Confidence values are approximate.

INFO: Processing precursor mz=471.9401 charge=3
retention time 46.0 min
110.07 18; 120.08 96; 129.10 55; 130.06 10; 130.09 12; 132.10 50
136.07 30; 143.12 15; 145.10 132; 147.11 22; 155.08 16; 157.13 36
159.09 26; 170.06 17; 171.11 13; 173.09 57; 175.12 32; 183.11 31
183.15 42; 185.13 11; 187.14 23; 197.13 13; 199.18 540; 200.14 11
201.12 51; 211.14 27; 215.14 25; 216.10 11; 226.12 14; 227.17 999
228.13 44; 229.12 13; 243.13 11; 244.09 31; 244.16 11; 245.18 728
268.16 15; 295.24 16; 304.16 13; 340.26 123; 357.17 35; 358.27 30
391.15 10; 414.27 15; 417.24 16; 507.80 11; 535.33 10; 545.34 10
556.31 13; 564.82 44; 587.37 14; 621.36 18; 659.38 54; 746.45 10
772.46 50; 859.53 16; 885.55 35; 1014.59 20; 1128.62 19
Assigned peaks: 175.12: y1 +R, 304.16: y2 +E, 417.24: y3 +L, 545.34: y4 +K, 659.38: y5 +N, 772.46: y6 +I, 885.55: y7 +L, 1014.59: y8 +E, 507.80: y8 2+, 1128.62: y9 +N, 564.82: y9 2+, 621.36: y10 2+ +I, 173.09: b2 +TA, 556.31: y9-NH3 2+, 155.08: b2-H2O, 268.16: b3-H2O, 145.10: a2
Sequence: TAINELINKLER
Match confidence: 90%
Modifications: none
Chemical formula: C61H108N18O20
Monoisotopic mass: 1412.7987 Da
Mass error: -0.2 ppm
Share of listed intensity explained: 14%
Cleavages seen: 10 of 11
Neutral mass: 1412.798 Da

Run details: Experimental condition: organism: human gut metagenome; material: feces (ex vivo cultured gut microbiota). Enzyme: trypsin. Acquisition details: instrument Orbitrap Exploris 480, fragmentation HCD.